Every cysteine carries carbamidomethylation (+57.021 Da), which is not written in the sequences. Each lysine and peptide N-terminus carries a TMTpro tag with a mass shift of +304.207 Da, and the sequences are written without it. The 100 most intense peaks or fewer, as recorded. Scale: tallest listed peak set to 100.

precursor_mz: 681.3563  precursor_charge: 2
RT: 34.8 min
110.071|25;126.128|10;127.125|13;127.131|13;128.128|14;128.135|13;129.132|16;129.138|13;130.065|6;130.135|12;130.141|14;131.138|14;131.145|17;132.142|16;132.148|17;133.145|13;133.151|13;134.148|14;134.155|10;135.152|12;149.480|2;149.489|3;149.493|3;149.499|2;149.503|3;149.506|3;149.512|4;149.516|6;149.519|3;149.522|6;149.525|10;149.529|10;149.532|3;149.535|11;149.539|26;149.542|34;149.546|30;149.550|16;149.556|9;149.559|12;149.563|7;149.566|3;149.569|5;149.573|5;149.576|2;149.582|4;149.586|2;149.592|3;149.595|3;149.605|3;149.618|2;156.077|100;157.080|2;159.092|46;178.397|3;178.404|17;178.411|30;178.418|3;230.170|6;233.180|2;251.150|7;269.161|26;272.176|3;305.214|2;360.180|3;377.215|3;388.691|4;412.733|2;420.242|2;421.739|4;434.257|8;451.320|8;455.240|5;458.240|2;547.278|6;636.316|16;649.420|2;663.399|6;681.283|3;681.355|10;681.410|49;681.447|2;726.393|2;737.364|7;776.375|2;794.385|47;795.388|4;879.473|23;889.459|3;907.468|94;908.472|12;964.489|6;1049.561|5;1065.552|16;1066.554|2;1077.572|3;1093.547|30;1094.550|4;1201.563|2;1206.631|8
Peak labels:
110.071	H immonium
126.128	reporter ion
127.125	reporter ion
127.131	reporter ion
128.128	reporter ion
128.135	reporter ion
129.132	reporter ion
129.138	reporter ion
130.135	reporter ion
130.141	reporter ion
131.138	reporter ion
131.145	reporter ion
132.142	reporter ion
132.148	reporter ion
133.145	reporter ion
133.151	reporter ion
134.148	reporter ion
134.155	reporter ion
135.152	reporter ion
156.077	y1
157.080	y1 M+1
159.092	W immonium
251.150	y2-H2O
269.161	y2
305.214	whole tag
434.257	b1
455.240	y3
458.240	internal-TGLW
636.316	b3
681.355	precursor²⁺
726.393	y6
737.364	b4
776.375	b5-H2O
794.385	b5
795.388	b5 M+1
879.473	a6
889.459	b6-H2O
907.468	b6
908.472	b6 M+1
1065.552	a7
1066.554	a7 M+1
1093.547	b7
1094.550	b7 M+1
1206.631	b8
Leading candidate: ESDTGLWLH (confident)
Elemental formula: C55[13C]7H93N13[15N]2O19; Mass error: +2.4 ppm; Matched intensity: 64%; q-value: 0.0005; Source protein: Negative elongation factor A (NELFA, Q9H3P2); Position in protein: 6-14; Observed mass: 1360.698 Da; Order not fixed by the main ion series: S2-D3

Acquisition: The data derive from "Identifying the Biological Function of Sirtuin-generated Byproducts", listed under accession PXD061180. Taxonomy: Homo sapiens. Recorded for this sample: strain: HCT116; material: cell lysate; extract: soluble fraction after 48-58 °C heat gradient; multiplexed treatments: water control, O-acetyl-ADP-ribose, ADP-ribose, nicotinamide, NAD, AMP (1 mM each). Proteins were digested with trypsin. Instrument used: Orbitrap Fusion Lumos. Fragmentation used: HCD.